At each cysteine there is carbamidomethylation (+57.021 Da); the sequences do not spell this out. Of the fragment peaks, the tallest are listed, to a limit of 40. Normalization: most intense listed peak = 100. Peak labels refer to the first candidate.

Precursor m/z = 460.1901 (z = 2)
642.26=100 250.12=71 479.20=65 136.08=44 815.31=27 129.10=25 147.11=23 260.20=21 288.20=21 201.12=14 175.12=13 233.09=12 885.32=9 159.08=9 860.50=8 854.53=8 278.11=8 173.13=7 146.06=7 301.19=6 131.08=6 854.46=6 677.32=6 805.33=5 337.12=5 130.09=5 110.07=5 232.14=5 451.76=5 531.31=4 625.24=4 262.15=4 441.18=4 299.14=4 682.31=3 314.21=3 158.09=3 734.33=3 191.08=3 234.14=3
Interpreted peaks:
- 175.12: y1 +R
- 262.15: y2 +S
- 479.20: y4 +GC
- 642.26: y5 +Y
- 805.33: y6 +Y
- 278.11: b2 +NY
- 441.18: b3 +Y
- 158.09: y1-NH3
- 625.24: y5-NH3
- 250.12: a2
- 136.08: Imm-Y
Suggested sequence: NYYGCSR
ID confidence: 0.99
Next best: nothing close
Modifications: only the fixed ones | Calculated mass: 918.3654 Da | Intensity explained: 55% | Residues whose order the peaks leave open: G4-C5

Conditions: The origin of the sample is Nicotiana benthamiana. Experimental condition: material: leaf nuclear fractions and isolated Cajal bodies; extract: fluorescence-activated sorted nuclei and particles, crosslink reversed; method: label-free, Orbitrap Exploris 480, top20 HCD; pooled peak list. The proteins underwent trypsin digestion. Fragment m/z values are singly charged equivalents where a charge could be assigned, and as recorded otherwise.